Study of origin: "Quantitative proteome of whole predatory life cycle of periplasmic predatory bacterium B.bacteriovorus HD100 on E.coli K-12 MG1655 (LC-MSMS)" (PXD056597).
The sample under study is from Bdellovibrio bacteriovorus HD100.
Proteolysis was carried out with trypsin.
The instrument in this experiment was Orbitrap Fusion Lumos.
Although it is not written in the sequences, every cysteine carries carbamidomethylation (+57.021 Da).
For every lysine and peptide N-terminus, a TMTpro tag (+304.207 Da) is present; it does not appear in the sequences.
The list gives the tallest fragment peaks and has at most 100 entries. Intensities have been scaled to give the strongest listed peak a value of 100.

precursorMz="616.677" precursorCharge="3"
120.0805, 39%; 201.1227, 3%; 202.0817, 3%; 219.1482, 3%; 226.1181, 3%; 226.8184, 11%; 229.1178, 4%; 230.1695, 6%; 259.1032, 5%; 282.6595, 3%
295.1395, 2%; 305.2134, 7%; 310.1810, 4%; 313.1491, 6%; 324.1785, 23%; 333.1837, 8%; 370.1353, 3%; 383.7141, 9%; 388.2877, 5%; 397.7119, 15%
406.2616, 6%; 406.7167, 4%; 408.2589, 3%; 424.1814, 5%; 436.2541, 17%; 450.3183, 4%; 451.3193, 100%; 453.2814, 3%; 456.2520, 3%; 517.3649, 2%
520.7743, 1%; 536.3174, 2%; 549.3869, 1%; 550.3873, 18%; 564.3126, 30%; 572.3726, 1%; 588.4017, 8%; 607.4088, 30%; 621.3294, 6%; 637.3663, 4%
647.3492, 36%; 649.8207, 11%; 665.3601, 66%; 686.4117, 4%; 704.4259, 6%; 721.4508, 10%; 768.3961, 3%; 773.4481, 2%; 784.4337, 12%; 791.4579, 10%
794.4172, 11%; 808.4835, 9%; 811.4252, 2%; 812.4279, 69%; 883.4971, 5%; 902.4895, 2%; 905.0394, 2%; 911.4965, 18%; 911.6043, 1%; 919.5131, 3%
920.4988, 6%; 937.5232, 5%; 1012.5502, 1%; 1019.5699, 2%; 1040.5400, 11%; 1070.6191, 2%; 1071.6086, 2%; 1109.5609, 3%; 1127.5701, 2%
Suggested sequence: MQTFVESNGVK
Conf.: 0.99
Formula: C69[13C]14H136N16[15N]4O24S | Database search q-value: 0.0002 | Protein: Putative Zn-dependent protease (tldD, Q6MPA1) | Protein positions: 174-184 | Stretches of unproven order: none
What each peak is:
120.08 imm. F
201.12 internal-VE-CO
202.08 internal-SN
229.12 internal-VE
259.10 internal-SNG
305.21 tag ion
408.26 a1
436.25 b1
451.32 y1
536.32 a2
550.39 y2
564.31 b2
607.41 y3
637.37 a3
647.35 b3-H2O
665.36 b3
704.43 y4-NH3
721.45 y4
784.43 a4
791.46 y5-NH3
794.42 b4-H2O
808.48 y5
812.43 b4
883.50 a5
911.50 b5
919.51 y6-H2O
920.50 y6-NH3
937.52 y6
1012.55 a6
1019.57 y7-NH3
1040.54 b6
1109.56 b7-H2O
1127.57 b7